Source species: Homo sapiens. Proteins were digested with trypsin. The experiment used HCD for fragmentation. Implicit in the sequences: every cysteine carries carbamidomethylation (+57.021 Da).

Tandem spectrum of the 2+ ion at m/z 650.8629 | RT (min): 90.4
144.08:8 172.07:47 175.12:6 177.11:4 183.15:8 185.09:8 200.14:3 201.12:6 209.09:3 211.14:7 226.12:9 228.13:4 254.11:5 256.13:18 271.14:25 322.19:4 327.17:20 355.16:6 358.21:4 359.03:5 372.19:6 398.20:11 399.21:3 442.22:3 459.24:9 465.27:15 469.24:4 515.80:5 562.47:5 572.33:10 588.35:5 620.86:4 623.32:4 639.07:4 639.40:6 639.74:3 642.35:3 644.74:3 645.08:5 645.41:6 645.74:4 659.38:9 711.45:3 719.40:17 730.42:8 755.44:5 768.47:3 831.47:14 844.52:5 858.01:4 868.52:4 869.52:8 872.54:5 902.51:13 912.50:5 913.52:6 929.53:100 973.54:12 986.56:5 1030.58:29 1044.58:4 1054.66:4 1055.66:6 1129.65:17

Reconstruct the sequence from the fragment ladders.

Since the precursor at m/z 650.8629 has charge 2+, its neutral mass is 1299.711 Da.

y ladder from the C-terminus, baseline water + proton = 19.018:
y1 175.12: +156.10 = R
y2 322.19: +147.07 = F
y3 459.24: +137.05 = H
y4 572.33: +113.09 = L/I
y5 719.40: +147.07 = F
y7 929.53: +210.13 = maybe L/I + P; order not shown
y8 1030.58: +101.05 = T
y9 1129.65: +99.07 = V
Between the last y ion and the whole peptide (MH+): 171.07 = maybe G + N; order not shown

b ladder as read from the N-terminus, with a proton (1.007) as the base:
b 172.07: +171.06 = maybe G + N; order not shown
b 271.14: +99.07 = V
b 372.19: +101.05 = T
b 469.24: +97.05 = P

Joining the ladders at b 469.24 and y 719.40: 113.09 = L/I

Putting the steps together: <gap 171.06>VTPLFLHFR. This is not a full sequence. Leu and Ile weigh the same, so both are written L.

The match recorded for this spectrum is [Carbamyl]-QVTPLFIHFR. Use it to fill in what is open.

- [Carbamyl]-Q: calculated 171.064, observed 171.06
Its calculated mass is 1299.709 Da, and the precursor gives 1299.711.

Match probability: 0.99
Fragment annotation: y1 (175.12) | y2 (322.19) | y3 (459.24) | y4 (572.33) | y5 (719.40) | y7 (929.53) | y7++ (465.27) | y8 (1030.58) | y8++ (515.80) | y9 (1129.65) | b1 (172.07) | b2 (271.14) | b3 (372.19) | b4 (469.24) | y3-NH3 (442.22) | y7-NH3 (912.50) | b2-NH3 (254.11) | b3-NH3 (355.16) | a1 (144.08) | prec-NH3++ (642.35) | internal-PL-CO (183.15) | internal-VT (201.12) | internal-PL (211.14) | internal-PLF (358.21)